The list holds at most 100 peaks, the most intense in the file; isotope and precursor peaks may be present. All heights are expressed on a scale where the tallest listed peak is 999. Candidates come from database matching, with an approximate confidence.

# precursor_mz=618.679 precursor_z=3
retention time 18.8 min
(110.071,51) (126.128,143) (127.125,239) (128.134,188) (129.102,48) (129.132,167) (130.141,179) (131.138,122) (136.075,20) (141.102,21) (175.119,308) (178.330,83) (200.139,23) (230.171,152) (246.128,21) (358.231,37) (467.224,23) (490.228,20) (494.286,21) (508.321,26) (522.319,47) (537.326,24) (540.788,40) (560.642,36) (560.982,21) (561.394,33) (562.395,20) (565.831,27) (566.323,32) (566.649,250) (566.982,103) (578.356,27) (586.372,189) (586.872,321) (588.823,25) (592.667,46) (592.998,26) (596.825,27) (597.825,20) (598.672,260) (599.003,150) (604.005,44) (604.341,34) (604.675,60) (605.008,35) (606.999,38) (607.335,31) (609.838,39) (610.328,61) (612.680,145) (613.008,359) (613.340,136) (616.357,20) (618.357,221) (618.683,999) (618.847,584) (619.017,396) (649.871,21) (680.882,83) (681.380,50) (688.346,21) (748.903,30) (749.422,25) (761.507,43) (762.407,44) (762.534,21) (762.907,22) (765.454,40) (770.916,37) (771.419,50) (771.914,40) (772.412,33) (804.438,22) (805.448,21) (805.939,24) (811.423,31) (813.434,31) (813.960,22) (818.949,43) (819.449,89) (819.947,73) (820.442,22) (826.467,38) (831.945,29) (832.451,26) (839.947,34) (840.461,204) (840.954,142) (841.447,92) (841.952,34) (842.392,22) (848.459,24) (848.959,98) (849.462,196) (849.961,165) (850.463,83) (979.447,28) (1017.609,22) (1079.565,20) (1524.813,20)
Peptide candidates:
* (+229.16)-QAK(+229.16)QESTEYRR - 0.99
Chemical formula: C73[13C]8H134N22[15N]2O25 | Theoretical neutral mass: 1853.0161 Da | Share of listed intensity explained: 47% | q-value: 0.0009 | Protein: Vimentin (VIM, P08670) | Position in protein: 311-321 | Organism: Homo sapiens | Order not fixed by the main ion series: A2-E5
Fragment annotation: 175.12 = y1, 494.29 = y3, 811.42 = y6, 748.90 = y10++, 358.23 = b1, 522.32 = b5++, 565.83 = b6++, 616.36 = b7++, 680.88 = b8++, 762.41 = b9++, 840.46 = b10++, 831.95 = b10-NH3++, 612.68 = parent-H2O+++, 613.01 = parent-NH3+++, 618.68 = parent+++, 136.08 = Imm-Y, 230.17 = intact tag, 126.13 = reporter, 127.13 = reporter, 128.13 = reporter, 129.13 = reporter, 130.14 = reporter, 131.14 = reporter, 613.34 = parent-NH3+++ isotope, 619.02 = parent+++ isotope, 681.38 = b8++ isotope, 762.91 = b9++ isotope, 832.45 = b10-NH3++ isotope

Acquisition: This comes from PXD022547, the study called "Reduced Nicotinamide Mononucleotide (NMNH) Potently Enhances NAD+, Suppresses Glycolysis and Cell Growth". The sample material stems from Homo sapiens. The sample: material: cultured cells. The peptides result from digestion with trypsin. Spectra were recorded on Orbitrap Fusion Lumos using HCD fragmentation.